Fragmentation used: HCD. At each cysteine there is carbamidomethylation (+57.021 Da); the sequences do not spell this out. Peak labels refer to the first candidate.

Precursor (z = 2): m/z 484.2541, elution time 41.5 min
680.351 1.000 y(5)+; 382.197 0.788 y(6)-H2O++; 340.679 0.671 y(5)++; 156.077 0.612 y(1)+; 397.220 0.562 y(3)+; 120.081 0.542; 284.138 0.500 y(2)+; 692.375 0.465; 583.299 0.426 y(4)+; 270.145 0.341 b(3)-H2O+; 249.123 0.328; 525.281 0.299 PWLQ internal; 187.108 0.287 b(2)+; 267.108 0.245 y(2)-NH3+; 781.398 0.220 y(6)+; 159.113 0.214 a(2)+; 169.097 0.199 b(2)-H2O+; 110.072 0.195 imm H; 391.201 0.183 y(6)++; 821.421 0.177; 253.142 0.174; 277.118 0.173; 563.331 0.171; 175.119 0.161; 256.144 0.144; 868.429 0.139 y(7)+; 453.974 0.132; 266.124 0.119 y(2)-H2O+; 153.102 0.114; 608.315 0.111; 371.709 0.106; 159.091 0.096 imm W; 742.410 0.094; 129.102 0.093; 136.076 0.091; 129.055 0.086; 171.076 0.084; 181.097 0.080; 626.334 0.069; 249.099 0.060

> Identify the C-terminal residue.
That is histidine (H).

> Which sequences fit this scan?
VSTPWLQH (99%)